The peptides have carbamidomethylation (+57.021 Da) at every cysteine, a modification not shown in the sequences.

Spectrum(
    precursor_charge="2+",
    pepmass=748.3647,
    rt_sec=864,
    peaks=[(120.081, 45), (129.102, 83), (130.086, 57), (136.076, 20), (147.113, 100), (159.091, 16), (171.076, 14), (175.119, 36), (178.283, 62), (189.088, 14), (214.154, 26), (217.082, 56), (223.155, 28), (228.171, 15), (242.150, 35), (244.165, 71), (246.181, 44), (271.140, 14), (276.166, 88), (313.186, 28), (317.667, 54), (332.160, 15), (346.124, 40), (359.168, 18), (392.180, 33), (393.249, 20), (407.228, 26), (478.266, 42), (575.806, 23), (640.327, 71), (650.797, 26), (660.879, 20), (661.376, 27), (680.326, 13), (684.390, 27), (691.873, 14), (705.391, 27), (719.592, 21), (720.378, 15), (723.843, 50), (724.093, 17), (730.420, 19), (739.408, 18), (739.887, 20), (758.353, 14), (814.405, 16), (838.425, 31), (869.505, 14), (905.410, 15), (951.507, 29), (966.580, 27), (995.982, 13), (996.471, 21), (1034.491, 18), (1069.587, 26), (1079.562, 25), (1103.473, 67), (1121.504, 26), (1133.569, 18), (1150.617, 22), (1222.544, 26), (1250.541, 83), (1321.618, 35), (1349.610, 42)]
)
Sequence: TDEAQIRCEFVK (very high)
Modified residues: only the fixed ones | Calculated monoisotopic mass: 1494.7137 Da | Explained intensity: 45% | From protein: Tudor domain-containing protein 6 (Tdrd6, P61407) | Residues: 1445-1456 | Organism: Mus musculus | Precursor neutral mass: 1494.715 Da | Residues the ladder does not order: T1-D2, C8-E9
Fragment annotation:
mz,ion
147.113,y1
1250.541,b10
129.102,y1-H2O
640.327,y10²⁺
1103.473,b9
130.086,y1-NH3
217.082,b2
120.081,immonium F
246.181,y2
1349.610,b11
346.124,b3
1321.618,a11
838.425,y6
951.507,y7
1222.544,a10
1079.562,y8
575.806,y9²⁺
393.249,y3
1133.569,y9-NH3
814.405,b7
228.171,y2-H2O
189.088,a2
Probably co-isolated: QLALAEGKPIETPK (2+, m/z 747.93): b2 242.150, y2 244.165, b3 313.186, y6 684.390, y8 869.505, y10 1069.587

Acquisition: This sample is of Mus musculus origin. Recorded for this sample: material: chromatoid body from testis; genotype: Smg6 germ-cell conditional knockout (Ngn3-Cre); extract: DDX4 immunoprecipitation (chromatoid body isolation). Digestion was done with trypsin. The mass spectrometer used was LTQ Orbitrap Elite, with HCD as the fragmentation method.